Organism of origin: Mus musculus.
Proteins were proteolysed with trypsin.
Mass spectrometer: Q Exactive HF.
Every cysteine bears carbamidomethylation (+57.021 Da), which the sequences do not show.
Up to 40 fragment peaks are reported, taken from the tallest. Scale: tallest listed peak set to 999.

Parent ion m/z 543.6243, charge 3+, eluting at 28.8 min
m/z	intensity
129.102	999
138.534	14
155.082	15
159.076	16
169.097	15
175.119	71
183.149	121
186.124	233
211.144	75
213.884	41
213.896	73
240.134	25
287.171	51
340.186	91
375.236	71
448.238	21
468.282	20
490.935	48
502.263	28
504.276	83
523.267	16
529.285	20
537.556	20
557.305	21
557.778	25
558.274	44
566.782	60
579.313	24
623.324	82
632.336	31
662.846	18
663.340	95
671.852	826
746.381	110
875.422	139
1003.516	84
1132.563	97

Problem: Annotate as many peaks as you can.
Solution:
  175.12 y(1) +R
  375.24 y(3) +SL
  504.28 y(4) +E
  632.34 y(5) +Q
  746.38 y(6) +N
  875.42 y(7) +E
  1003.52 y(8) +K
  502.26 y(8) 2+
  1132.56 y(9) +E
  566.78 y(9) 2+
  623.32 y(10) 2+ +L
  671.85 y(11) 2+ +P
  448.24 y(11) 3+
  490.94 y(12) 3+ +K
  159.08 b(2) +TG
  287.17 b(3) +K
  557.78 y(9)-H2O 2+
  558.27 y(9)-NH3 2+
  662.85 y(11)-H2O 2+
  663.34 y(11)-NH3 2+
  183.15 PL-CO internal
  186.12 GK internal
  211.14 PL internal
  340.19 PLE internal
  468.28 KPLE internal

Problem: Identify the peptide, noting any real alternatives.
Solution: TGKPLEKENQESLR
Probability: 99%